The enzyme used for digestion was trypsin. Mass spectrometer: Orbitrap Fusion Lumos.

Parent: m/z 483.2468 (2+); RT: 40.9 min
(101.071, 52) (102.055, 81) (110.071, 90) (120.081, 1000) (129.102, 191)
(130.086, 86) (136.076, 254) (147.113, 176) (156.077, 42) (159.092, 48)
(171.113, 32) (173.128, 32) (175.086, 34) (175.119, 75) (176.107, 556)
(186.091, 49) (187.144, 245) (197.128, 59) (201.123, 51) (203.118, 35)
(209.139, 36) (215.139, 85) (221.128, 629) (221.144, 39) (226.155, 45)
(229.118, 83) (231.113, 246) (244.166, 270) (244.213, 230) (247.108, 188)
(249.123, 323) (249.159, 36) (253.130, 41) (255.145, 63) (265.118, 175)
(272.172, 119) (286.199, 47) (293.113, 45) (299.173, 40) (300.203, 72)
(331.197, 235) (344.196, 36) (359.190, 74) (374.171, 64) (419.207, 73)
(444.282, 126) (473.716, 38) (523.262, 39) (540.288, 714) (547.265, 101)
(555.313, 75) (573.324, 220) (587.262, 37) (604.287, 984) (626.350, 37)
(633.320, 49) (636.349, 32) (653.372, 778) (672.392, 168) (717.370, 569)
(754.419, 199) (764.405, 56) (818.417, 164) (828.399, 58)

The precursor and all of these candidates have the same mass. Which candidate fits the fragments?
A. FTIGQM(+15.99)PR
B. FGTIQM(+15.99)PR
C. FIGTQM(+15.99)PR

The answer is A. b and y ions matched in the spectrum: 9 for A, 5 for B and 5 for C.

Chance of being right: 0.99
Interpreted peaks: 101.07 [immonium Q]; 120.08 [immonium F]; 171.11 [internal IG]; 175.12 [y1]; 187.14 [internal TI-CO]; 197.13 [internal TI-H2O]; 215.14 [internal TI]; 221.13 [a2]; 231.11 [b2-H2O]; 249.12 [b2]; 255.15 [y2-NH3]; 272.17 [y2]; 299.17 [internal IGQ]; 344.20 [b3-H2O]; 359.19 [y6++]; 419.21 [y3]; 540.29 [y5-CH4SO]; 547.27 [y4]; 587.26 [y5-NH3]; 604.29 [y5]; 653.37 [y6-CH4SO]; 717.37 [y6]; 754.42 [y7-CH4SO]; 818.42 [y7]